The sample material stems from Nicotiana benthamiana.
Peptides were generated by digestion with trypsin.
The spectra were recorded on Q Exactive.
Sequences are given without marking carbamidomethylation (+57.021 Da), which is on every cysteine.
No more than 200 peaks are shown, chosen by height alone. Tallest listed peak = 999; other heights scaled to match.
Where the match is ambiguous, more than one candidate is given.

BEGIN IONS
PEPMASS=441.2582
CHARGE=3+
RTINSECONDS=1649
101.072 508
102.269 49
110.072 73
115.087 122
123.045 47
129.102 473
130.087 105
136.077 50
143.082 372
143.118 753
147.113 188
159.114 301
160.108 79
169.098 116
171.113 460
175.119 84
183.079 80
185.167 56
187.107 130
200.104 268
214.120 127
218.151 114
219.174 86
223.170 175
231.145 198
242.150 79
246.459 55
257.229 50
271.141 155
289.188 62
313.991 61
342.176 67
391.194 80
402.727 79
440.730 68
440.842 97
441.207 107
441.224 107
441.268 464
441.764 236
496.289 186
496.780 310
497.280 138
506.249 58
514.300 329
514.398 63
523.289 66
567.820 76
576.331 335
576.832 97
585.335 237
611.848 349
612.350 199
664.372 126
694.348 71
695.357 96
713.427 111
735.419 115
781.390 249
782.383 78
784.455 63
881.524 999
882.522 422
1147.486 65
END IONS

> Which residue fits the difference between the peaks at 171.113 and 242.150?
The gap is 71.037, which matches alanine (A), residue mass 71.037.

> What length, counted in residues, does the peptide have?
Peptide length = 14 residues.

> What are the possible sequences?
VAAAQPAKAPQAAK, 0.99

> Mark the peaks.
101.07 = immonium Q | 115.09 = internal-AA-CO | 129.10 = y(1)-H2O | 130.09 = y(1)-NH3 | 143.08 = internal-AA | 143.12 = a(2) | 147.11 = y(1) | 169.10 = internal-PA | 171.11 = b(2) | 200.10 = internal-AQ | 214.12 = internal-AAA | 218.15 = y(2) | 242.15 = b(3) | 271.14 = internal-AAQ | 289.19 = y(3) | 342.18 = internal-AAAQ | 496.78 = y(10)-NH3^2+ | 497.28 = y(10)-NH3^2+ iso1 | 514.30 = y(5) | 567.82 = y(12)-NH3^2+ | 576.33 = y(12)^2+ | 576.83 = y(12)^2+ iso1 | 585.34 = y(6) | 611.85 = y(13)^2+ | 612.35 = y(13)^2+ iso1 | 713.43 = y(7) | 881.52 = y(9) | 882.52 = y(9) iso1